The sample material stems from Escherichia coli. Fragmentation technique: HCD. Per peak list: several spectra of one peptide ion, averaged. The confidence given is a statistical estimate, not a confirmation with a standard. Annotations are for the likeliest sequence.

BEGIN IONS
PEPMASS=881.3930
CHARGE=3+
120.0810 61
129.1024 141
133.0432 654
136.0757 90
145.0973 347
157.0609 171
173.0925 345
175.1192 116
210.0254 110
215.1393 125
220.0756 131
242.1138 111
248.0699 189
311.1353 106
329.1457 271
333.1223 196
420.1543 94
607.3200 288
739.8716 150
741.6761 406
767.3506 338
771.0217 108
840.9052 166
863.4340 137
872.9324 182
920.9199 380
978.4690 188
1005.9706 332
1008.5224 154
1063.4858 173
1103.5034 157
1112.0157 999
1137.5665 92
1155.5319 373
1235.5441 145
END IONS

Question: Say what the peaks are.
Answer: 175.1192 y1, 607.3200 y5, 767.3506 y6, 1008.5224 y8, 1137.5665 y9, 739.8716 y13^2, 840.9052 y15^2, 920.9199 y16^2, 1005.9706 y18^2, 1063.4858 y19^2, 1112.0157 y20^2, 1155.5319 y21^2, 1235.5441 y22^2, 173.0925 b2, 333.1223 b3, 420.1543 b4, 1103.5034 y20-NH3^2, 145.0973 a2, 220.0756 internal C(+57.02)S-CO, 248.0699 internal C(+57.02)S, 120.0810 F immonium, 133.0432 C(cam) immonium

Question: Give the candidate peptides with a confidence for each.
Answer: TAC(+57.02)SPDGLC(+57.02)SDGNGLELKC(+57.02)PFTSR
P(correct): 99%